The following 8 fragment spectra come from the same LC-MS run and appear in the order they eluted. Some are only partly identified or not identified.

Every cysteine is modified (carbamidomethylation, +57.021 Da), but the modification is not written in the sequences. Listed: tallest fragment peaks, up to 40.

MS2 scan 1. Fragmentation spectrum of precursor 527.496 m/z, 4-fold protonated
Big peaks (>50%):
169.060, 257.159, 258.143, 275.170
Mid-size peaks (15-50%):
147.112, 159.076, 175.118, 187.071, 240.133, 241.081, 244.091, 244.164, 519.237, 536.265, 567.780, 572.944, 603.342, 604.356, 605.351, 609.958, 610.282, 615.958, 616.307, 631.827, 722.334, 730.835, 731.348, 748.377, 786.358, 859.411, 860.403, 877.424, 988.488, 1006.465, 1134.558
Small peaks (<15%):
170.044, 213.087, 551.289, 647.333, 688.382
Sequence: no peptide assigned
Neutral mass: 2105.955 Da

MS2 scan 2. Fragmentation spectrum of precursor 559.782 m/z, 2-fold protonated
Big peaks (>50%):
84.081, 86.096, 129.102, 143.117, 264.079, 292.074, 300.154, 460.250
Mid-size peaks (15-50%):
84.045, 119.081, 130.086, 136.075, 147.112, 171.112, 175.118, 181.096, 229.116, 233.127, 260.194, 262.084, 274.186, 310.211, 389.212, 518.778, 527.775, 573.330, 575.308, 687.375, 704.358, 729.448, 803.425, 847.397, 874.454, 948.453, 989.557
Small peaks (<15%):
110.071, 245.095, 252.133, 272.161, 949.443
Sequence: GITCNIAGGQK
Probability: 98%
Modified residues: only the fixed ones; Backbone bonds with an ion: 7 of 10; From protein: ABC-type glutathione-S-conjugate transporter (MEDL_3617, A0A8S3PYI9); Protein positions: 960-970; Neutral mass: 1117.549 Da
Matched peaks:
84.045: imm. Q-NH3
84.081: imm. K-NH3
86.096: imm. L/I
129.102: y1-H2O
130.086: y1-NH3
143.117: a2
147.112: y1
171.112: b2
272.161: b3
389.212: y4
460.250: y5
573.330: y6
687.375: y7
847.397: y8
948.453: y9

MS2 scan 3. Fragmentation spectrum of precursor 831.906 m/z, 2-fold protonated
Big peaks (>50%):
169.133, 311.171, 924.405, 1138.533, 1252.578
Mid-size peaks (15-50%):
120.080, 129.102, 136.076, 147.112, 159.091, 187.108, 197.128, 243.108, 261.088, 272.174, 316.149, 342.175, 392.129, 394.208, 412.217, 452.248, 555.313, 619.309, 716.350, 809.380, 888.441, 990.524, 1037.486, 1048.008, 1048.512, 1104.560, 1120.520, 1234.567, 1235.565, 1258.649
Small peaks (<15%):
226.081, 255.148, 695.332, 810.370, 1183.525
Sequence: no reliable match
Neutral mass: 1661.797 Da

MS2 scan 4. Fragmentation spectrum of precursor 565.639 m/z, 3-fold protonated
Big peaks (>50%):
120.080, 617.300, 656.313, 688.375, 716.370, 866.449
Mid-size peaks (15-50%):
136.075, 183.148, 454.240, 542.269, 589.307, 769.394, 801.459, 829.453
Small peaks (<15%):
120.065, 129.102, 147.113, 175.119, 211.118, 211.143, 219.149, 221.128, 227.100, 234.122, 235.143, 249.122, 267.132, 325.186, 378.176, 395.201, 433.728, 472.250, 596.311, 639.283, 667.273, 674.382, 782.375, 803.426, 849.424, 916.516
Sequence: no reliable match
Neutral mass: 1693.895 Da

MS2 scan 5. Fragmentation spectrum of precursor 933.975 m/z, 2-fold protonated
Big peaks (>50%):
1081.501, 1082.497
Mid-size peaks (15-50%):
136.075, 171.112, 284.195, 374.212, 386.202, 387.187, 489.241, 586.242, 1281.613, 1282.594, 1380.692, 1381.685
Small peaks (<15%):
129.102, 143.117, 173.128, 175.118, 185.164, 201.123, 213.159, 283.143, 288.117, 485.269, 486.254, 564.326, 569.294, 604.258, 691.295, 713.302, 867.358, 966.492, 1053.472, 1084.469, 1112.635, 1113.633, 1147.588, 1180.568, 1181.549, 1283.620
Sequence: unknown
Neutral mass: 1865.935 Da

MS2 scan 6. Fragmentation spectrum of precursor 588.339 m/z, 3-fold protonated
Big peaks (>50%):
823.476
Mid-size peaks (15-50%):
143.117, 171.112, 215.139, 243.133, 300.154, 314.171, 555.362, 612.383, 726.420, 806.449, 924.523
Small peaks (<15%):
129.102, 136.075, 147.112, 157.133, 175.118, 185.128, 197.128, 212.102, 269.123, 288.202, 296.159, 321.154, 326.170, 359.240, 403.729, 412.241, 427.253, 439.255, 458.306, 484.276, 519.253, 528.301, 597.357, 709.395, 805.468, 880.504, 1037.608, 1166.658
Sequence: not identified
Neutral mass: 1761.995 Da

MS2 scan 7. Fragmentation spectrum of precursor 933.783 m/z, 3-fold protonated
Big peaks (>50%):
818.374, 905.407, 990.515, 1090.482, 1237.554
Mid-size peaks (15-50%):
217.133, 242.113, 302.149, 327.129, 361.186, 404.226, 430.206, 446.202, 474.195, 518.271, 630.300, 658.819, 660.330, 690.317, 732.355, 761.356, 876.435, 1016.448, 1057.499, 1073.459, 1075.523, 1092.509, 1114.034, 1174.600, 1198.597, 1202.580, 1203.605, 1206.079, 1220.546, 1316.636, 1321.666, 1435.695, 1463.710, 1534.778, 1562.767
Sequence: no reliable match
Neutral mass: 2798.327 Da

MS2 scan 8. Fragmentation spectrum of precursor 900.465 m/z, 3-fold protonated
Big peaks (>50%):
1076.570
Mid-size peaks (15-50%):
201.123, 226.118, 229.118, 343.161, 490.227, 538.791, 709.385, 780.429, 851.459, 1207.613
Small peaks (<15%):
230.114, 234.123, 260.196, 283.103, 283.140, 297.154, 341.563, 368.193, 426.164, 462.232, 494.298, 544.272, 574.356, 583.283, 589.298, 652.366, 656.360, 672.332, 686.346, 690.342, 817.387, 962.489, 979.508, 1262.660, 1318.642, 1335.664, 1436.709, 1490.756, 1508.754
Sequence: no reliable match
Neutral mass: 2698.373 Da

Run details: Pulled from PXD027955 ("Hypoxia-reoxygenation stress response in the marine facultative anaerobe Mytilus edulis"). Material from Mytilus edulis was analysed. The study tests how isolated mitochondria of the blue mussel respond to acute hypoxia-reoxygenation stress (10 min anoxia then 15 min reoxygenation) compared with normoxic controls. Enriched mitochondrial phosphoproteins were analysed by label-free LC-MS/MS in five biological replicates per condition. Digestive gland mitochondria; Pro-Q Diamond phosphoprotein enrichment; short SDS-PAGE, in-gel reduction, alkylation, trypsin digestion, StageTip cleanup; nano-LC reversed phase ESI-MS/MS on Q Exactive Plus, label-free. Recorded for this sample: material: digestive gland mitochondria; extract: phosphoprotein enrichment; treatment: hypoxia-reoxygenation (10 min anoxia, 15 min reoxygenation). For digestion, trypsin was used.